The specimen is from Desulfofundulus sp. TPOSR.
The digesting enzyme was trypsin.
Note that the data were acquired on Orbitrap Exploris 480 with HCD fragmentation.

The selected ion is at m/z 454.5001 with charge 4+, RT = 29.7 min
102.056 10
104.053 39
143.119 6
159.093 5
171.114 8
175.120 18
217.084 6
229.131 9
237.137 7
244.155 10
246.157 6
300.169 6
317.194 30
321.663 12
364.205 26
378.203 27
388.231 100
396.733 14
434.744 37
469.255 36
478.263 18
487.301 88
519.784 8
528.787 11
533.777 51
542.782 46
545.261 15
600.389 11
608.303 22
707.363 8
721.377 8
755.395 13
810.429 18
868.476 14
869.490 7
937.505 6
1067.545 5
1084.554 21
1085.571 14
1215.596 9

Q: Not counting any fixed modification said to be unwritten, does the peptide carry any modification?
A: The answer is no.

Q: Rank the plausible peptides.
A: VHGHNPLLSEMIVAAAR
Confidence: 0.99

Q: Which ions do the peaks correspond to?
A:
Imm-E	102.06
Imm-M	104.05
VA-CO internal	143.12
VA internal	171.11
y1	175.12
SE internal	217.08
y2-NH3	229.13
b2	237.14
y5^2	244.16
y2	246.16
y3-NH3	300.17
y3	317.19
b6^2	321.66
b7^2	378.20
y4	388.23
b8^2	434.74
b9-H2O^2	469.26
b9^2	478.26
y5	487.30
b10-H2O^2	533.78
b10^2	542.78
b5	545.26
y6	600.39
b11^2	608.30
b7	755.40
b8	868.48
b9-H2O	937.51
b10-NH3	1067.55
b10	1084.55
b11	1215.60

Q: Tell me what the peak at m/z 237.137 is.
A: Ion: b2. m/z: 237.137. Corresponds to the first 2 residues (VH), charge 1+.

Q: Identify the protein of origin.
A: Carbon monoxide dehydrogenase (cooS, A0A6N7IVE0, Desulfofundulus thermobenzoicus), residues 281 to 297; number of other genes with the same peptide: 1.

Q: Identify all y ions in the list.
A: y1, y2, y3, y4, y5 and y6.

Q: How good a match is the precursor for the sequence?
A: The computed m/z is 454.4978; the error is therefore +5.0 ppm.